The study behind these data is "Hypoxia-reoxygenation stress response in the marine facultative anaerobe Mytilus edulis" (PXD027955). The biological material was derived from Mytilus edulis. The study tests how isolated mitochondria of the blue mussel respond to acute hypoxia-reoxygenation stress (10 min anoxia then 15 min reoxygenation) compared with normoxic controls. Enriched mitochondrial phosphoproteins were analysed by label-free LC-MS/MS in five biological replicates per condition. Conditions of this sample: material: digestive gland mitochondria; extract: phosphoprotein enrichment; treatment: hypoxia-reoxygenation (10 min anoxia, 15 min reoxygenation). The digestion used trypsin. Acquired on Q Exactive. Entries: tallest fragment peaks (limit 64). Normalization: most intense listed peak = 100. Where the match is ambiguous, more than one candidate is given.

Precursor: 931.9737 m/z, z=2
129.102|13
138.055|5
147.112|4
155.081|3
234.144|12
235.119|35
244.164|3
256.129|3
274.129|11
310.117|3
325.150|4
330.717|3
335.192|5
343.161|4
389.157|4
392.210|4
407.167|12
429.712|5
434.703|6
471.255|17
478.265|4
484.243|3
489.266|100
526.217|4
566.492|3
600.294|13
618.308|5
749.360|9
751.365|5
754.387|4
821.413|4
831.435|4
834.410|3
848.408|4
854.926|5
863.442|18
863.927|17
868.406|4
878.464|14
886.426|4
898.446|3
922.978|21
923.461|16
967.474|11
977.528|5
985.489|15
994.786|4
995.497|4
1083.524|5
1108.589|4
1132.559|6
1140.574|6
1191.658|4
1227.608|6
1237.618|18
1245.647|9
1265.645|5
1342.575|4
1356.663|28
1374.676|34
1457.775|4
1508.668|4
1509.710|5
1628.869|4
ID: HPGDHQTIVFLEPGTSK (prob. 0.99)
Calculated mass: 1861.9323 Da | Precursor mass error: +0.3 ppm | Matched intensity: 71% | Bonds covered: 13 of 16 | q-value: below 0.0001 | Organism: Mytilus edulis | Residues the ladder does not order: G3-D4, H5-Q6, T7-I8
Annotation:
129.102|13 (y1-H2O+)
138.055|5 (n/a)
147.112|4 (y1+)
155.081|3 (PG internal)
234.144|12 (y2+)
235.119|35 (b2+)
244.164|3 (n/a)
256.129|3 (PGT internal)
274.129|11 (b3-H2O+)
310.117|3 (GDH internal)
325.150|4 (n/a)
330.717|3 (n/a)
335.192|5 (y3+)
343.161|4 (PGTS internal)
389.157|4 (b4-H2O+)
392.210|4 (y4+)
407.167|12 (b4+)
429.712|5 (n/a)
434.703|6 (b8-H2O++)
471.255|17 (y5-H2O+)
478.265|4 (n/a)
484.243|3 (b9-H2O++)
489.266|100 (y5+)
526.217|4 (b5-H2O+)
566.492|3 (n/a)
600.294|13 (y6-H2O+)
618.308|5 (y6+)
749.360|9 (n/a)
751.365|5 (n/a)
754.387|4 (n/a)
821.413|4 (n/a)
831.435|4 (n/a)
834.410|3 (n/a)
848.408|4 (n/a)
854.926|5 (y16-NH3++)
863.442|18 (y16++)
863.927|17 (n/a)
868.406|4 (b8-H2O+)
878.464|14 (y8+)
886.426|4 (n/a)
898.446|3 (n/a)
922.978|21 (n/a)
923.461|16 (p-NH3++)
967.474|11 (b9-H2O+)
977.528|5 (y9+)
985.489|15 (b9+)
994.786|4 (n/a)
995.497|4 (n/a)
1083.524|5 (n/a)
1108.589|4 (n/a)
1132.559|6 (b10+)
1140.574|6 (n/a)
1191.658|4 (y11+)
1227.608|6 (n/a)
1237.618|18 (n/a)
1245.647|9 (b11+)
1265.645|5 (n/a)
1342.575|4 (n/a)
1356.663|28 (b12-H2O+)
1374.676|34 (b12+)
1457.775|4 (n/a)
1508.668|4 (n/a)
1509.710|5 (n/a)
1628.869|4 (n/a)